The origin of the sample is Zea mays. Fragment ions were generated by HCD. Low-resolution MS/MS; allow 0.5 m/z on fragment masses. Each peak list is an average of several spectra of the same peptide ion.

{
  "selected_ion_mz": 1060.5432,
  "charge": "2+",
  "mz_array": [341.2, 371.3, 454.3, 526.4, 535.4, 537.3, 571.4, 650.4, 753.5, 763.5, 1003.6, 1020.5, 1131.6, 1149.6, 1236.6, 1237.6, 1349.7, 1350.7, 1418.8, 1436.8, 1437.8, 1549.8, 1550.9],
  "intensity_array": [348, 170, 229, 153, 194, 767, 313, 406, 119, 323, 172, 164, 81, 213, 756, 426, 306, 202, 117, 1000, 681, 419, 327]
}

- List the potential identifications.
  IVTGSLISLSEQELIDC(+57.02)DK (prob. 0.99)

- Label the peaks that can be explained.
  b4 371.3, y4 537.3, b6 571.4, y5 650.4, b8-18 753.5, y6 763.5, y8-17 1003.6, y8 1020.5, y9-18 1131.6, y9 1149.6, y10 1236.6, y10 isotope 1237.6, y11 1349.7, y11 isotope 1350.7, y12-18 1418.8, y12 1436.8, y12 isotope 1437.8, y13 1549.8, y13 isotope 1550.9

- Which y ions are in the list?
  y4, y5, y6, y8, y9, y10, y11, y12 and y13.